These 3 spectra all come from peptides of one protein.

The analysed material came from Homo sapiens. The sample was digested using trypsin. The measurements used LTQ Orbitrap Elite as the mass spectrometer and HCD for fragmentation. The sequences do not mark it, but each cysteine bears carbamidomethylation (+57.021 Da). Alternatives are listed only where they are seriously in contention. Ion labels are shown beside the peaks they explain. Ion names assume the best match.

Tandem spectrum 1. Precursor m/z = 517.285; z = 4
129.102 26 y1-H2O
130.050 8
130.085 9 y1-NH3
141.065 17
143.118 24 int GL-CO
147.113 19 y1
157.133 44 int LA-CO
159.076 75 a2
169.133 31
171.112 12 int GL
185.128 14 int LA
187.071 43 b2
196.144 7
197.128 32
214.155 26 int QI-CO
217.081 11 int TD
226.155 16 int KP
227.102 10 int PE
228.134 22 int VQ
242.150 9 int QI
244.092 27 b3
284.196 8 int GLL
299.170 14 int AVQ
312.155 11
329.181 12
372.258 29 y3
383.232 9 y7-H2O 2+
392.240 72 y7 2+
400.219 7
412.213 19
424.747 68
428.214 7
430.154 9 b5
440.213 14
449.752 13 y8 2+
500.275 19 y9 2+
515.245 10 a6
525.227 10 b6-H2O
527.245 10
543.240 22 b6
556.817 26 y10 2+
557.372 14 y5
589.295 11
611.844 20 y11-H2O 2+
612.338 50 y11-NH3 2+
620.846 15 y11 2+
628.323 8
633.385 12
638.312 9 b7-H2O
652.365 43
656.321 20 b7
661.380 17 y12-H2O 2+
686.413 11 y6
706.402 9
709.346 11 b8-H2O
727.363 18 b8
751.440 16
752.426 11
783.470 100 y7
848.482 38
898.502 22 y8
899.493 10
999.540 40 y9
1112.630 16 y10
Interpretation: DAGEGLLAVQITDPEGKPKK
Assignment confidence: 99%
Lower-ranked matches: none found

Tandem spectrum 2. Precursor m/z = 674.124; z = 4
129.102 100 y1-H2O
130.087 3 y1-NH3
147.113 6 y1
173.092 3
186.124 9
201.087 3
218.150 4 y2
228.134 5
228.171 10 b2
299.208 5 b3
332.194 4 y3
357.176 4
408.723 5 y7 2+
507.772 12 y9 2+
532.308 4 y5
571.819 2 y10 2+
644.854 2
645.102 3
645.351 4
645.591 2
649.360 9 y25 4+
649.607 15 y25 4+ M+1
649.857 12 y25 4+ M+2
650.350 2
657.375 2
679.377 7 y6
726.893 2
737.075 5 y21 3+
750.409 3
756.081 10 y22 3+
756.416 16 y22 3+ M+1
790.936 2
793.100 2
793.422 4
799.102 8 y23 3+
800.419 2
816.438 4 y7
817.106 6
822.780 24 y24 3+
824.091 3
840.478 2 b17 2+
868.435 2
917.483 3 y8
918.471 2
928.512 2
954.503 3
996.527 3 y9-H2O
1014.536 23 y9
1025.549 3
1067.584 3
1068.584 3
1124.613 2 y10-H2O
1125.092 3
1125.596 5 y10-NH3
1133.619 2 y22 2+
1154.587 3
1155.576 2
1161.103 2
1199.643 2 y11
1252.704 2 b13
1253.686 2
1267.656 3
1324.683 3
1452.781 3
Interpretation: VKAEGPGLSRTGVELGKPTHFTVNAK
Assignment confidence: 99%
Lower-ranked matches: none found

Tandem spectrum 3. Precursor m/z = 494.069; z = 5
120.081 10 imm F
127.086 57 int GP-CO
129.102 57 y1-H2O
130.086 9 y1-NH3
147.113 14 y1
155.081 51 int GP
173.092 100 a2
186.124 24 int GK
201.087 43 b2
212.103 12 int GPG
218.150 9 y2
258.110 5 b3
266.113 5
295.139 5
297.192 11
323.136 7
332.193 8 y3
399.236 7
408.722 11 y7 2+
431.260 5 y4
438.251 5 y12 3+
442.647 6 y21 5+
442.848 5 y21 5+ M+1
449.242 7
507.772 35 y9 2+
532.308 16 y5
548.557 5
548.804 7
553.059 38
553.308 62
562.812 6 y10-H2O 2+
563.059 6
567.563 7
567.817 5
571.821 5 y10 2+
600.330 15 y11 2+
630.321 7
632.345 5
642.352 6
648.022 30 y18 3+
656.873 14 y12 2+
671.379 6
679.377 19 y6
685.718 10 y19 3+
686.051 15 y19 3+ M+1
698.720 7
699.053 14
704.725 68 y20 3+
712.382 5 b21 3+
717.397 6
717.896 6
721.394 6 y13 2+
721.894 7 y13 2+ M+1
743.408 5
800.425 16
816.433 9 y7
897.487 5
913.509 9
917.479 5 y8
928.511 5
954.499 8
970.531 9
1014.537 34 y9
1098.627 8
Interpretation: AEGPGLSRTGVELGKPTHFTVNAK
Assignment confidence: 99%
Lower-ranked matches: none found

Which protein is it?
Filamin-A (FLNA, P21333).